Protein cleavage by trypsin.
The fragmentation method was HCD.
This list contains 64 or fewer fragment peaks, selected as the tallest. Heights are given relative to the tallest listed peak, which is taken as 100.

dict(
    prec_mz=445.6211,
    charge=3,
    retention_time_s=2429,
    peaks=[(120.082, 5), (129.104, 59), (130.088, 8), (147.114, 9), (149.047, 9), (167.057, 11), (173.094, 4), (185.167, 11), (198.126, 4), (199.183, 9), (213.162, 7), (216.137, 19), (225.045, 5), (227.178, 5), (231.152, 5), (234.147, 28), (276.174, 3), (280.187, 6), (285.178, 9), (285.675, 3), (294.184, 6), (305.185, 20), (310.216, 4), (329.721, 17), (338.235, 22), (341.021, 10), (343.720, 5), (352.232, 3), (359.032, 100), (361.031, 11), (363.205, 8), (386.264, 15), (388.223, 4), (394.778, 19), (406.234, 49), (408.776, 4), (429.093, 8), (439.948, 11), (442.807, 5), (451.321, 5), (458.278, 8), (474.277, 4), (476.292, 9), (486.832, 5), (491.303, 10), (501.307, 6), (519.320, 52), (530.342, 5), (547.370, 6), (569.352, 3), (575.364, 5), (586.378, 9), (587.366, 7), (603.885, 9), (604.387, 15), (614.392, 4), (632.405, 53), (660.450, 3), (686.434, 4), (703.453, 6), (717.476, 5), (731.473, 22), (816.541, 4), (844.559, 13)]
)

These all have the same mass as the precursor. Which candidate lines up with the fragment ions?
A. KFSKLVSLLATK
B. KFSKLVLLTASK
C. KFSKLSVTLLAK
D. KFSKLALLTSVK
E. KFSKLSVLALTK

Answer: B
b and y ions matched: 13 for A, 19 for B, 10 for C, 10 for D and 10 for E.

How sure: 99%
Peaks accounted for: Imm-F = 120.082, y1-H2O = 129.104, y1-NH3 = 130.088, y1 = 147.114, internal TA = 173.094, internal LV-CO = 185.167, internal LL-CO = 199.183, internal LV = 213.162, y2-H2O = 216.137, internal LL = 227.178, y2 = 234.147, b2 = 276.174, b5-NH3++ = 294.184, y3 = 305.185, b6-NH3++ = 343.720, b6++ = 352.232, b3 = 363.205, y4-H2O = 388.223, y4 = 406.234, b7++ = 408.776, precursor-NH3+++ = 439.948, b4-NH3 = 474.277, internal FSKL = 476.292, y9++ = 486.832, b4 = 491.303, y5-H2O = 501.307, y5 = 519.320, y10++ = 530.342, b5-H2O = 586.378, b5-NH3 = 587.366, y11++ = 603.885, b5 = 604.387, y6-H2O = 614.392, y6 = 632.405, b6-NH3 = 686.434, b6 = 703.453, y7 = 731.473, b7 = 816.541, y8 = 844.559